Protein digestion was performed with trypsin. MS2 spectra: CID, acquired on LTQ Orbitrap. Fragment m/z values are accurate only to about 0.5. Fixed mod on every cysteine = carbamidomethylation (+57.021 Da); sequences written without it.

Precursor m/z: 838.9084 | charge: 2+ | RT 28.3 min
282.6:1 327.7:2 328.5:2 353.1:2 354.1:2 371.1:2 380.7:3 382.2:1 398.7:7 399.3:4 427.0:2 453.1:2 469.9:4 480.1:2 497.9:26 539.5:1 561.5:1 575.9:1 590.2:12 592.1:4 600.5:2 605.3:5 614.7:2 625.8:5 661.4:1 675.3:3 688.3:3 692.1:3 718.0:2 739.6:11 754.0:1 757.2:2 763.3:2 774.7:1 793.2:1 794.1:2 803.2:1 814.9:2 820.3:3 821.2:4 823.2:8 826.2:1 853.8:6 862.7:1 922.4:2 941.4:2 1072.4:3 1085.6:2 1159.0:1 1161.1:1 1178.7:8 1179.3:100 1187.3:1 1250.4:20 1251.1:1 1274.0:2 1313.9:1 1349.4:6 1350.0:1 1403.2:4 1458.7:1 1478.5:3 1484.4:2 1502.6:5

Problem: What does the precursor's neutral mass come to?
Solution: Neutral mass: 1675.802 Da; formula: (m/z − 1.00728) × 2.

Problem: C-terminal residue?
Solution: Residue: arginine (R).

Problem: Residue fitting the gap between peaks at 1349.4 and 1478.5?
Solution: The peaks are 129.1 apart, matching glutamate (E) with residue mass 129.0.

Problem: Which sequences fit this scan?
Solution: VVEVAPCVSMSDEVR, probability 0.99

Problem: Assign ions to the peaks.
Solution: 427.0 b_4, 480.1 b_5-18, 590.2 y_10^2, 605.3 y_5, 625.8 y_11^2, 675.3 y_12^2, 739.6 y_13^2, 823.2 y_7, 922.4 y_8, 1072.4 b_10, 1179.3 y_10, 1250.4 y_11, 1349.4 y_12, 1478.5 y_13, 1502.6 b_14

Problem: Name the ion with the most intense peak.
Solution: The peak at m/z 1179.3 is assigned to y_10, which represents the last 10 residues (PCVSMSDEVR), charge 1+.

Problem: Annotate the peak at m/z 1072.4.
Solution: That peak, m/z 1072.4, is b_10: the first 10 residues (VVEVAPCVSM), charge 1+.